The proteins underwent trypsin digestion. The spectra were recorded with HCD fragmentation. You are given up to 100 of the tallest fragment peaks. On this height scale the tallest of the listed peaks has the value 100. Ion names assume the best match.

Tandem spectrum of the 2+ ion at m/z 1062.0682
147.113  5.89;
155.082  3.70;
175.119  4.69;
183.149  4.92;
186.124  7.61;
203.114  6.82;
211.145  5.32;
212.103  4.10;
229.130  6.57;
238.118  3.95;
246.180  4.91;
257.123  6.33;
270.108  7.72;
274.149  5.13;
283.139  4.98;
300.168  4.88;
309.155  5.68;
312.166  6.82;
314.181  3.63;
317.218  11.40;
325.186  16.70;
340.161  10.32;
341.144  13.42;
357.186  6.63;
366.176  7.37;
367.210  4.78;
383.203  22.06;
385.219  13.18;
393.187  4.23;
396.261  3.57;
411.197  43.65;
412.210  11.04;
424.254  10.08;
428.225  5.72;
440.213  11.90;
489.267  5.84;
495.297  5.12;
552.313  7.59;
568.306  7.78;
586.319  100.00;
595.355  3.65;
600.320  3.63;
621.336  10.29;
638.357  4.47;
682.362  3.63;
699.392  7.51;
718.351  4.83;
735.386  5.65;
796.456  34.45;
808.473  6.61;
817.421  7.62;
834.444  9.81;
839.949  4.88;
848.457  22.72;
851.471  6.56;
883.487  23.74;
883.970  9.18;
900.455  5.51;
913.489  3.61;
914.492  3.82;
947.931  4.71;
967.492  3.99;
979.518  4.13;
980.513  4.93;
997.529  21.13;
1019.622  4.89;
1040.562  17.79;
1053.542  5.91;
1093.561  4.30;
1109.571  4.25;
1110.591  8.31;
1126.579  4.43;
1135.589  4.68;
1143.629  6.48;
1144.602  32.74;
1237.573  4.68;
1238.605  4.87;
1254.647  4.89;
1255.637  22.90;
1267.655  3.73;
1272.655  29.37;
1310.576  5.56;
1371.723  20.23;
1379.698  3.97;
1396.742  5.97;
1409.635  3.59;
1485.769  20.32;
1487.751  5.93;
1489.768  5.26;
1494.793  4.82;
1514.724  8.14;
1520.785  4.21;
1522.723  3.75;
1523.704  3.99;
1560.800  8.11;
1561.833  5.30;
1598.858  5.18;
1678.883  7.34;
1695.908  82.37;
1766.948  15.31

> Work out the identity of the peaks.
147.113,y1
246.180,y2
317.218,y3
489.267,y5
586.319,y6
796.456,y8
883.487,y9
997.529,y10
1144.602,y11
1272.655,y12
1371.723,y13
1485.769,y14
1598.858,y15
1695.908,y16
848.457,y16^2
1766.948,y17
883.970,y17^2
357.186,b4
428.225,b5
638.357,b7
851.471,b9
568.306,y6-H2O
980.513,y10-NH3
1254.647,y12-H2O
1255.637,y12-NH3
1678.883,y16-NH3
839.949,y16-NH3^2
340.161,b4-NH3
411.197,b5-NH3
621.336,b7-NH3
735.386,b8-NH3
834.444,b9-NH3
1109.571,b11-NH3
1520.785,b15-NH3
1053.542,precursor-NH3^2
155.082,int PG
183.149,int PL-CO
186.124,int GK
211.145,int PL
270.108,int PGD
325.186,int PLN
341.144,int PGDA
424.254,int PLNV
440.213,int PGDAV
552.313,int PLNVQ

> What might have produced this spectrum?
[Carbamyl]-GAGKAPLNVQFNSPLPGDAVK
Chance of being right: 0.95

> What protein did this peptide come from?
Filamin-B (FLNB, O75369), residues 874 to 894.

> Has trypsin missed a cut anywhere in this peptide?
Cleavage was missed after K4, for a total of 1.

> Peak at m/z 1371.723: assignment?
The ion at m/z 1371.723 is y13, corresponding to the last 13 residues (VQFNSPLPGDAVK), charge 1+.

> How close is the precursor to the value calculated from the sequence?
Referenced to the computed m/z of 1062.0658, the error is +2.2 ppm.